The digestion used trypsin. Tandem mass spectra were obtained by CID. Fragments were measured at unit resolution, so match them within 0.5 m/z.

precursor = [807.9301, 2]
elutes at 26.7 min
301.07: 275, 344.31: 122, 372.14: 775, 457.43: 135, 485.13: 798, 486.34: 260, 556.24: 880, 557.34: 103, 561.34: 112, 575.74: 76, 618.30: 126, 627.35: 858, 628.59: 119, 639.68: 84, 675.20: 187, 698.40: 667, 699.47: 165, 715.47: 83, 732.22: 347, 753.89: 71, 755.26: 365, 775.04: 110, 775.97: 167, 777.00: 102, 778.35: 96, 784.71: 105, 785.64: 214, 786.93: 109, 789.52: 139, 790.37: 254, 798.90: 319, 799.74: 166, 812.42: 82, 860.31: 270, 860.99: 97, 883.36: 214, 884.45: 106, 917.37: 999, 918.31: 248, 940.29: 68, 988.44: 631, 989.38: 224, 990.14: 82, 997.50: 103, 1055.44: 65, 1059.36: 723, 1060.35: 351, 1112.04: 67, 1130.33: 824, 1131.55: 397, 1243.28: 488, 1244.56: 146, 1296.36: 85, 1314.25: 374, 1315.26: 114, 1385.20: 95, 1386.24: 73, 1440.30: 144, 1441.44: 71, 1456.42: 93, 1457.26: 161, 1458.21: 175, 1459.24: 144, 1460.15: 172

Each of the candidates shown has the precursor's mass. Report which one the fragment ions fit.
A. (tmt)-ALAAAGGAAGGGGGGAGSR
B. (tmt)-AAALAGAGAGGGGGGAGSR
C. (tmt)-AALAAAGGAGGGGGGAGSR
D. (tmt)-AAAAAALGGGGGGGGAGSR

(C)
Series b and y, matched ions: 19 for A, 21 for B, 25 for C and 15 for D.

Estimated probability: 99%
Ion assignments: 561.34 (y7); 618.30 (y8); 675.20 (y9); 732.22 (y10); 860.31 (y12); 917.37 (y13); 988.44 (y14); 1059.36 (y15); 1130.33 (y16); 1243.28 (y17); 1314.25 (y18); 301.07 (b1); 372.14 (b2); 485.13 (b3); 556.24 (b4); 627.35 (b5); 698.40 (b6); 755.26 (b7); 812.42 (b8); 883.36 (b9); 940.29 (b10); 997.50 (b11); 344.31 (a2); 798.90 (prec-H2O²⁺); 557.34 (b4+i); 699.47 (b6+i); 884.45 (b9+i); 918.31 (y13+i); 989.38 (y14+i); 1060.35 (y15+i); 1315.26 (y18+i)